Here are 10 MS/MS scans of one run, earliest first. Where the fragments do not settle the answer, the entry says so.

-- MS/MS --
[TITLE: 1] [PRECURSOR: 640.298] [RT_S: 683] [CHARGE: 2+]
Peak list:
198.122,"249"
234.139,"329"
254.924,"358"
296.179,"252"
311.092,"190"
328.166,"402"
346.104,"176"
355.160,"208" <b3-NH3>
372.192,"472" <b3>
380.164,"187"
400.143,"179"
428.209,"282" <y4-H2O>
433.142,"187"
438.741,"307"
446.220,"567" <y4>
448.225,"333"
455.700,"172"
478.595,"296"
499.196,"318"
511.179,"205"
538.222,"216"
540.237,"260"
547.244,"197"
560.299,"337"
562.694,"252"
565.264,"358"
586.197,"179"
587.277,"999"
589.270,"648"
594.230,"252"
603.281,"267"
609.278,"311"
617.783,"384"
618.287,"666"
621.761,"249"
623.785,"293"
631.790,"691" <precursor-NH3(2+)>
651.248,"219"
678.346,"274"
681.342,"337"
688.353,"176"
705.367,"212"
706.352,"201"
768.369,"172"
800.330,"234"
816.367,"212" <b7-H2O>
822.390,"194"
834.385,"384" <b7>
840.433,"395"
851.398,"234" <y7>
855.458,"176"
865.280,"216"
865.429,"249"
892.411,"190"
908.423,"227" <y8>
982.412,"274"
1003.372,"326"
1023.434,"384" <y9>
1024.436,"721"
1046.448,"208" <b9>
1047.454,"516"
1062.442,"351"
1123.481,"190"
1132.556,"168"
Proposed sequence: (+57.02)-KADGYNQPDSK [30%]; alternatively K(+57.02)ADGYNQPDSK [5%]
Same sequence; the site is what is uncertain.

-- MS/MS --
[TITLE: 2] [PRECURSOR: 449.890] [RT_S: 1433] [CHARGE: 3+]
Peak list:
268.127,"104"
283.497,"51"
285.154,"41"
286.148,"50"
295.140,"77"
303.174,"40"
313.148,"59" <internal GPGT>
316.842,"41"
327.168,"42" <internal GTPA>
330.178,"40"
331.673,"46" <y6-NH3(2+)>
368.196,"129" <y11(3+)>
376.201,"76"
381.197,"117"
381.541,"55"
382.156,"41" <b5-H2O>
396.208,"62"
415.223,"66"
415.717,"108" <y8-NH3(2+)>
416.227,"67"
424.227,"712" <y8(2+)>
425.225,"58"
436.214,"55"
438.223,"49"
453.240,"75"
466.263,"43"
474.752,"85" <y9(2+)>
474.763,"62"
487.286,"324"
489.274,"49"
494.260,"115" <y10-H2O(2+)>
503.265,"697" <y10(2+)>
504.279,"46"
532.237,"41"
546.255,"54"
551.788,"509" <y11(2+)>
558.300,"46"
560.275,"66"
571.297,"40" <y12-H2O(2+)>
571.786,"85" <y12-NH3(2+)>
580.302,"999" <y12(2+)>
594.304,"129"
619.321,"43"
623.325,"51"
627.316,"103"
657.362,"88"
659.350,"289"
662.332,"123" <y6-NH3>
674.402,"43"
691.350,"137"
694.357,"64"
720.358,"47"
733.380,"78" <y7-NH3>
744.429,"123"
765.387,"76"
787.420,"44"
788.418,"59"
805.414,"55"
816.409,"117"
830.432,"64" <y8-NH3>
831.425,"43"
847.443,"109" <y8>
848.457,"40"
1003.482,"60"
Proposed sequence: GMGPGTPAGYGR(+14.02)GR [35%]

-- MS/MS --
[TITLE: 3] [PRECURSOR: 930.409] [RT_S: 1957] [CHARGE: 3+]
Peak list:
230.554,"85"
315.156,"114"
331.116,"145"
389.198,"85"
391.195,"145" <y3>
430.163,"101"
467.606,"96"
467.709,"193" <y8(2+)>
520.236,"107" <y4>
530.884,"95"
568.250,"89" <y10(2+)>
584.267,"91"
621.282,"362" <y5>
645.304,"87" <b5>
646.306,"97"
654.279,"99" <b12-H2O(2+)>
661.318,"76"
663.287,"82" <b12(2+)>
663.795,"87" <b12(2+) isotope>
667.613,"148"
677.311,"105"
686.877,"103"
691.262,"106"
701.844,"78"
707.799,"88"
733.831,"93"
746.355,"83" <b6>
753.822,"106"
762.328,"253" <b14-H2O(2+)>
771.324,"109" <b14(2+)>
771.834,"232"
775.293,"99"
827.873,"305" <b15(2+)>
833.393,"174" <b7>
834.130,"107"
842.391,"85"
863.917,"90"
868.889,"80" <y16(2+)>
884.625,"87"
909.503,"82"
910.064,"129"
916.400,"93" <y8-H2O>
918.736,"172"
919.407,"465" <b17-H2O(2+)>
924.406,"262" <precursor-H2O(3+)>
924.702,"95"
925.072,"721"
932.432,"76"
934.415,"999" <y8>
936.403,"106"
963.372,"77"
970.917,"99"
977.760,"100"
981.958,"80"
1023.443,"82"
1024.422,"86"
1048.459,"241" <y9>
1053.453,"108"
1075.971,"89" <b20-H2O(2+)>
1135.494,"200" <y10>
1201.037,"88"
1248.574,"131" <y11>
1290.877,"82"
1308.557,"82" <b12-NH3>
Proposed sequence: (+57.02)-RGPNYTSGYGTNSELSNPSETESER [60%]

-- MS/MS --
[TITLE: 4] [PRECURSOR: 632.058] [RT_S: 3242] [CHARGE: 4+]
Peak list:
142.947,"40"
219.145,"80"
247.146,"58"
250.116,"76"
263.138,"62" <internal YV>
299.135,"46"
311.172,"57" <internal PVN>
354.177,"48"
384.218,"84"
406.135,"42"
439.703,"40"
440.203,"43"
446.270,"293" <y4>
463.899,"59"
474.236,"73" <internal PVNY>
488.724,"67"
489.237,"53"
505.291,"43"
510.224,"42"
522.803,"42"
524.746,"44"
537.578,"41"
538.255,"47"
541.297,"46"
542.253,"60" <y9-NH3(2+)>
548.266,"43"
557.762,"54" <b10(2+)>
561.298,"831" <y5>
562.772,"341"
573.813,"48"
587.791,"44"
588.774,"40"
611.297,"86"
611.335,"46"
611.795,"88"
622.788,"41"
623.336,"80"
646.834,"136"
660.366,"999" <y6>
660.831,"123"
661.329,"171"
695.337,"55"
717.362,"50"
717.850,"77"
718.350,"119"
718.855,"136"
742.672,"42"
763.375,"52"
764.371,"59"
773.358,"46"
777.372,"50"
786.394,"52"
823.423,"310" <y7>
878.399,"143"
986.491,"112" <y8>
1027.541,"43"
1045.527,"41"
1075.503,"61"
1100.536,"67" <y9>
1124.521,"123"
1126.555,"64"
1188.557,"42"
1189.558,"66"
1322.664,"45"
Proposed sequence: (+57.02)-FVDGLMIHSGDPVNYYVDTAVR [20%]; alternatively FVDGLMIH(+57.02)SGDPVNYYVDTAVR [15%]
Same sequence; the site is what is uncertain.

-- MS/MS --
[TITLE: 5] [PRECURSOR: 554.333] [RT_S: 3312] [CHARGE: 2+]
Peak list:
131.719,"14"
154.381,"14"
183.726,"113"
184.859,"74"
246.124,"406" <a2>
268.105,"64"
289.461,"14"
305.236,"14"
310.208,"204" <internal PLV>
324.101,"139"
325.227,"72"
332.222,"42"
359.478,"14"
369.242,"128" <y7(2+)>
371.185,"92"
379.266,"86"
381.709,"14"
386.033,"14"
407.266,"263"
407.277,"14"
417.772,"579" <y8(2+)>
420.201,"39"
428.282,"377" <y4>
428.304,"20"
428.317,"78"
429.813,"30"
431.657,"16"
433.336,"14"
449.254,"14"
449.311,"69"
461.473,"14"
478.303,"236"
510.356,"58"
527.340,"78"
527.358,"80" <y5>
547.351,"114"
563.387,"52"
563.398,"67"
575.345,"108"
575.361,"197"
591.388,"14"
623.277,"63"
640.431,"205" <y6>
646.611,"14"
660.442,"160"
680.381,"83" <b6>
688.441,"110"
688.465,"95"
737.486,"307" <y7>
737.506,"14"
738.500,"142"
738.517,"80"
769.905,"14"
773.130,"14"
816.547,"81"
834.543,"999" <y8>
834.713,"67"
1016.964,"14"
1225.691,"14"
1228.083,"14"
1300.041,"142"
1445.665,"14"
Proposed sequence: C(+57.02)LPPLVPAIK [99%]

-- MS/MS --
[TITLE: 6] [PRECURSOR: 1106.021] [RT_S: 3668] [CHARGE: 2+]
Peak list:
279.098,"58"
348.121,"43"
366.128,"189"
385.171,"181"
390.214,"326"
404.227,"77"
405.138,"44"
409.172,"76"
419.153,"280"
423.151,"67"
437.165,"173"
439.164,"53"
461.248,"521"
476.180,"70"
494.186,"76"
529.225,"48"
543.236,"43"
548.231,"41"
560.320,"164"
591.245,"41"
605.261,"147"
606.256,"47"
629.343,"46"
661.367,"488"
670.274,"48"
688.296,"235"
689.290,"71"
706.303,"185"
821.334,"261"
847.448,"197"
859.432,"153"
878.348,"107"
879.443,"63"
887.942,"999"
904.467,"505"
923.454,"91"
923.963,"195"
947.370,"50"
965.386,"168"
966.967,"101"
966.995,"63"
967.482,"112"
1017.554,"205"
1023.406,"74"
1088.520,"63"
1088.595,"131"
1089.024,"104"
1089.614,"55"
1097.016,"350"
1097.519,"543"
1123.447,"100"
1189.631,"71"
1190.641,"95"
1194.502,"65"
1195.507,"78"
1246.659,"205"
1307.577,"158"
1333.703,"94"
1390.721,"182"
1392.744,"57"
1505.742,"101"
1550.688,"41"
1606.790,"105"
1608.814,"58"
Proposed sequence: no peptide assigned

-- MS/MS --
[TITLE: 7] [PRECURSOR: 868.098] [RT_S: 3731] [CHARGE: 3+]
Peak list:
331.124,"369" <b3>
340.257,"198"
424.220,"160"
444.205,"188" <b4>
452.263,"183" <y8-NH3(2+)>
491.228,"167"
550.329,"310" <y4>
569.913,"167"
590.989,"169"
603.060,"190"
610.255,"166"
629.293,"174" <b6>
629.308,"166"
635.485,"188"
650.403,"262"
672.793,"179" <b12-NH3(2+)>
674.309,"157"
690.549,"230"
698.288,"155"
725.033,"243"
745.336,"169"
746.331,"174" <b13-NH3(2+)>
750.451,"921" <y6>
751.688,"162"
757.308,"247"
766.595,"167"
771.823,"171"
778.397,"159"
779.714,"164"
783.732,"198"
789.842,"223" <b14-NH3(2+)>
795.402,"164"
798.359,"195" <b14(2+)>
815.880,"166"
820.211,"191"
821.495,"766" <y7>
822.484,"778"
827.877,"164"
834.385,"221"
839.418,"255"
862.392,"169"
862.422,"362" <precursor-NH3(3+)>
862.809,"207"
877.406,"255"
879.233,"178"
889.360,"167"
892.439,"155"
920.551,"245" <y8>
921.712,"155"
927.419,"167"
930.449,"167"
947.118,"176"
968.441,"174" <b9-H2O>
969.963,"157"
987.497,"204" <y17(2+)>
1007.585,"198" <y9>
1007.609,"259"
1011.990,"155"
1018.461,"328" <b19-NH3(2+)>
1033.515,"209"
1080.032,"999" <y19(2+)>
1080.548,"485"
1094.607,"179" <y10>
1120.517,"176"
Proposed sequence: SENLGQGD(+57.02)KPDYFSSVATVVYLR [20%]; alternatively SENLGQGDKPD(+57.02)YFSSVATVVYLR [10%]; alternatively SENLGQGDK(+57.02)PDYFSSVATVVYLR [5%]
Same sequence; the site is what is uncertain.

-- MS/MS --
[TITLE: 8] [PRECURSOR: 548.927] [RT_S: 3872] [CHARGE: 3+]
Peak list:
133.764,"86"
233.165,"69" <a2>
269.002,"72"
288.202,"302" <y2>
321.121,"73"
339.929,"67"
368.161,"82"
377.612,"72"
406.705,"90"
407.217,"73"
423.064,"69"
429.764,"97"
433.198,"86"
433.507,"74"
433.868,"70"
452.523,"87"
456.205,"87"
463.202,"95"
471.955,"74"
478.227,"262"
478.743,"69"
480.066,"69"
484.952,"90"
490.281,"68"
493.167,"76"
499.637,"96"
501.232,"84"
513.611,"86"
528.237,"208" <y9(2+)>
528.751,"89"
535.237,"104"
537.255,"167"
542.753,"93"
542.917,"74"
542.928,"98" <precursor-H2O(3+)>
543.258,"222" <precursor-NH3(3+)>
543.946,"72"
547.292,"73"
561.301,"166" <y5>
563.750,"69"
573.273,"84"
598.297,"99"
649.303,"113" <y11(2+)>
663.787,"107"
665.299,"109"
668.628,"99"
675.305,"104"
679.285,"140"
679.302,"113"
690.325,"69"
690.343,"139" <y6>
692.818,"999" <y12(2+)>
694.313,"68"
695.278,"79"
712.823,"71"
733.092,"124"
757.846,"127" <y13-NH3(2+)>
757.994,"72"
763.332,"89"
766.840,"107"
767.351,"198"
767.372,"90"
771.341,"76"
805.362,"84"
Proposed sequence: LFSLELVDESGEIR + a calcium ion in place of two protons (+37.947 Da) (site open) [40%]

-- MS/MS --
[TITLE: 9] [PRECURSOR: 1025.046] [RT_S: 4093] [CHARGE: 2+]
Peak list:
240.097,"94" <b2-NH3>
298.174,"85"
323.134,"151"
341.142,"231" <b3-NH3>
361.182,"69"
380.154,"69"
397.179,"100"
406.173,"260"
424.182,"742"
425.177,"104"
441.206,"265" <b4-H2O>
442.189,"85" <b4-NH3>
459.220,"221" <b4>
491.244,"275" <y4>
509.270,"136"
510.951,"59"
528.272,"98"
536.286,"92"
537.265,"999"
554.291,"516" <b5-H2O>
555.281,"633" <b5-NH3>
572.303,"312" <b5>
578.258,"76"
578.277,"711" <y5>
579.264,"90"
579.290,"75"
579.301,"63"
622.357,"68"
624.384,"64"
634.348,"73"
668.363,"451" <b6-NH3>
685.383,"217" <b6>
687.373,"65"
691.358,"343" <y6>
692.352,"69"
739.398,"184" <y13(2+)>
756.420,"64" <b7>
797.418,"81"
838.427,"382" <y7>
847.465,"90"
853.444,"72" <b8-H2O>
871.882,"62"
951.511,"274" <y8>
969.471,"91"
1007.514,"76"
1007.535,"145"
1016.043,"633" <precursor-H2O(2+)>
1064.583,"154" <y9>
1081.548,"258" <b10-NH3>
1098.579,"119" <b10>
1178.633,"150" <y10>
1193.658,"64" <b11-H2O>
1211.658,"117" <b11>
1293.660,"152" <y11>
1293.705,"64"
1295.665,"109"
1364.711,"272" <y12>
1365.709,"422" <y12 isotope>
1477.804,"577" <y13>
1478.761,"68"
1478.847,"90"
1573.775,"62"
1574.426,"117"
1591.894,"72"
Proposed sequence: (+57.02)-QATTIIADNIIFLSDQTK [30%]

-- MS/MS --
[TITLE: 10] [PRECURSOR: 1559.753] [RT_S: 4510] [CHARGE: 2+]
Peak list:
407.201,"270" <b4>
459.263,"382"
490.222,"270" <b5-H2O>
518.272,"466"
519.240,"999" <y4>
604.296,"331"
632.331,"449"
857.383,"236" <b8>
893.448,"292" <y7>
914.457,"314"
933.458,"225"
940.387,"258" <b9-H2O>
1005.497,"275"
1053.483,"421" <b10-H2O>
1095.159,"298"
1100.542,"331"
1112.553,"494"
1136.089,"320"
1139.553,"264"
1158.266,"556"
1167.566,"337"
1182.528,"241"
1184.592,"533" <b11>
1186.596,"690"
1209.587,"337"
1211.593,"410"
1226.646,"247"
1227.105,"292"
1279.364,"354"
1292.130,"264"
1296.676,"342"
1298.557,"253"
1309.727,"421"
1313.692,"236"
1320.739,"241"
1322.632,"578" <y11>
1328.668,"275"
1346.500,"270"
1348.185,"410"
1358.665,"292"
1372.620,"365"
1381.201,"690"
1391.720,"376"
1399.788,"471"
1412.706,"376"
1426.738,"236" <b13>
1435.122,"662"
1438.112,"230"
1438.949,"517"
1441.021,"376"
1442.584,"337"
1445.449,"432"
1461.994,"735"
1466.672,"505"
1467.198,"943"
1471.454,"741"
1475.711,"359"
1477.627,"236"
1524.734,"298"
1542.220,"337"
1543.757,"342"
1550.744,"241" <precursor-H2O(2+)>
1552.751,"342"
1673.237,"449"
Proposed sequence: ATYATSDFTLLELNNAANPAFNLFWAGW [60%]

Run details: The sample was taken from Homo sapiens. Sample conditions: strain: FreeStyle 293-F; material: cells; treatment: biotinylated GCGR agonist; dose: 1 µM; time: 10 min. Protease for the digest: trypsin.